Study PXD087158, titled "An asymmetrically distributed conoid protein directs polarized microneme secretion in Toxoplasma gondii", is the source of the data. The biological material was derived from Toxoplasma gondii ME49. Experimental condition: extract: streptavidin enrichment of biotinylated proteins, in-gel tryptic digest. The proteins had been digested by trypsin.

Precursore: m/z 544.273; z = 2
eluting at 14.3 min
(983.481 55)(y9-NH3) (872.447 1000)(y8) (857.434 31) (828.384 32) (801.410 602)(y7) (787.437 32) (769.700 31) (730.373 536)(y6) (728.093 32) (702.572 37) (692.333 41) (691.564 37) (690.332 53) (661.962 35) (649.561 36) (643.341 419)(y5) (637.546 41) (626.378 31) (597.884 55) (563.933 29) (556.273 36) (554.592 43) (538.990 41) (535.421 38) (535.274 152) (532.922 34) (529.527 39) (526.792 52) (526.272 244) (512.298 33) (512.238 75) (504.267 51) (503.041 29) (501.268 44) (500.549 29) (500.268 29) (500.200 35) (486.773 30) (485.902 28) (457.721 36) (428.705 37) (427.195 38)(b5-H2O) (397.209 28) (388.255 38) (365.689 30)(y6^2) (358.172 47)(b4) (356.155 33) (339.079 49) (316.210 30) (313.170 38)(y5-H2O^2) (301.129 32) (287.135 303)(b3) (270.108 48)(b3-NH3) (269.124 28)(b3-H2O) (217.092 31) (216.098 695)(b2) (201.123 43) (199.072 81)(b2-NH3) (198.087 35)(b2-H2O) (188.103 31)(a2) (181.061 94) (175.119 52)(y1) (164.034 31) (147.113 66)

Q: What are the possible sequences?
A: SQAASPELER
Assignment confidence: secure

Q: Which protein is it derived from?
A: RNA recognition motif-containing protein (TGME49_320100, A0A125YP27), residues 576 to 585.